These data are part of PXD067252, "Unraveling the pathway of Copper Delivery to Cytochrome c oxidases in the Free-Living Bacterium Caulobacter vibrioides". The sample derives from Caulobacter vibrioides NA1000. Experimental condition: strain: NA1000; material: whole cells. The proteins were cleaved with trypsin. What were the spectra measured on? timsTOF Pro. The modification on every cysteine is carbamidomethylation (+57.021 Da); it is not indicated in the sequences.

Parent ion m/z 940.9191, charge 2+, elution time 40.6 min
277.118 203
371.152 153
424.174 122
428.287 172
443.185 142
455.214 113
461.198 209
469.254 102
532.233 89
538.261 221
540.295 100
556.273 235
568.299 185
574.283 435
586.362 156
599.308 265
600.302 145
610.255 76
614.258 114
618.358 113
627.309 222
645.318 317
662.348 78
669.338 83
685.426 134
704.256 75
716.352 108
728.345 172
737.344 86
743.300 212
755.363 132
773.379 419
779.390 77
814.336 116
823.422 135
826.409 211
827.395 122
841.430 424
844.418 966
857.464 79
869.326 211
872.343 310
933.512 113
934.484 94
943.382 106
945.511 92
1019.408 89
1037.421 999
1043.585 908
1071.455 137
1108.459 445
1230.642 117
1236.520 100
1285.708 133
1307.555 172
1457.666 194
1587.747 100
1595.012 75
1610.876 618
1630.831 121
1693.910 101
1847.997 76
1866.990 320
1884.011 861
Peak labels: 424.174 = y3 +EEF; 610.255 = y4 +W; 869.326 = y7 +SDG; 1037.421 = y9 +PA; 1108.459 = y10 +A; 1236.520 = y11 +Q; 1307.555 = y12 +A; 461.198 = b6; 574.283 = b7 +L; 645.318 = b8 +A; 773.379 = b9 +Q; 844.418 = b10 +A; 1457.666 = b16; 277.118 = y2-H2O; 1019.408 = y9-H2O; 443.185 = b6-H2O; 556.273 = b7-H2O; 627.309 = b8-H2O; 755.363 = b9-H2O; 826.409 = b10-H2O; 827.395 = b10-NH3; 614.258 = int. PASDGW
Call: SSGSAALAQAPASDGWEEF, 90%
Mods: none
Molecular formula: C81H117N21O31
Theoretical neutral mass: 1879.8224 Da
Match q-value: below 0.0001
Protein match: Chemoreceptor McpA (mcpA, Q00986)
Protein positions: 639-657